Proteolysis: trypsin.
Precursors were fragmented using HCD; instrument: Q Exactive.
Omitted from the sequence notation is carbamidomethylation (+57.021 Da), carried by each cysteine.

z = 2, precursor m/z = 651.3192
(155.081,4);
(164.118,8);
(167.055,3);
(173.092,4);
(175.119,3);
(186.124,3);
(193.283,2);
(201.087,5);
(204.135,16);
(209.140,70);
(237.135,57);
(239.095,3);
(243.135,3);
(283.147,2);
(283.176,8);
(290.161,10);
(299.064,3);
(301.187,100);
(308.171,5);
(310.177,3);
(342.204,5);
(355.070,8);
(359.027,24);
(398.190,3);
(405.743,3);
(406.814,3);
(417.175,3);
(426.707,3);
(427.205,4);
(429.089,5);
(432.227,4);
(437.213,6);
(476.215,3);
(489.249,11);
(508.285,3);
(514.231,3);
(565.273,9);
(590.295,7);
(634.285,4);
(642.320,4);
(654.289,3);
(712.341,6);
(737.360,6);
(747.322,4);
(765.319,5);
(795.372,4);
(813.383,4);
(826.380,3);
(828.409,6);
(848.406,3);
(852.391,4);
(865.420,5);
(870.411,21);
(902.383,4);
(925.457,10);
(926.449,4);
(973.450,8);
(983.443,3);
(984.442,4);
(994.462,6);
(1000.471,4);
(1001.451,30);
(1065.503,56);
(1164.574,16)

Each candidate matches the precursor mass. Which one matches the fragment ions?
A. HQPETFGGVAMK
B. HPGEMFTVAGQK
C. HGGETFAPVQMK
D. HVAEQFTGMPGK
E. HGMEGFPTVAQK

D fits best.

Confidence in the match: almost certain
Ions assigned: 155.081 PG internal | 173.092 AE-CO internal | 186.124 y2-H2O | 201.087 AE internal | 204.135 y2 | 209.140 a2 | 237.135 b2 | 283.176 y3-H2O | 290.161 b3-H2O | 301.187 y3 | 308.171 b3 | 398.190 b7-H2O 2+ | 426.707 b8-H2O 2+ | 432.227 y4 | 437.213 b4 | 476.215 AEQF internal | 489.249 y5 | 565.273 b5 | 590.295 y6 | 642.320 precursor-H2O 2+ | 712.341 b6 | 737.360 y7 | 795.372 b7-H2O | 813.383 b7 | 848.406 y8-NH3 | 852.391 b8-H2O | 865.420 y8 | 870.411 b8 | 973.450 a9 | 983.443 b9-H2O | 994.462 y9 | 1001.451 b9 | 1065.503 y10 | 1164.574 y11